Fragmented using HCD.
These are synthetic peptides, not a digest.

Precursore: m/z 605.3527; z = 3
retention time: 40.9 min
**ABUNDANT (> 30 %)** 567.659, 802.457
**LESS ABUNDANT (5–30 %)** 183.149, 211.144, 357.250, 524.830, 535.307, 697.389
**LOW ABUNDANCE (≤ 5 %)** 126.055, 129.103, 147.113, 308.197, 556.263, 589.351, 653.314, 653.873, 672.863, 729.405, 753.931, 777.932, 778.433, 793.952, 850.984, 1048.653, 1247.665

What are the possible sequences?
LPPISEEPPRVLEPLK, almost certain

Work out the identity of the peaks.
129.103 y1-H2O, 147.113 y1, 183.149 a2, 211.144 b2, 308.197 b3, 357.250 y3, 524.830 y9^2+, 535.307 y14^3+, 556.263 int PISEE, 567.659 y15^3+, 589.351 y10^2+, 653.314 int PPISEE, 653.873 y11^2+, 697.389 y12^2+, 729.405 b13^2+, 753.931 y13^2+, 777.932 b14^2+, 778.433 b14^2+ iso1, 802.457 y14^2+, 850.984 y15^2+, 1048.653 y9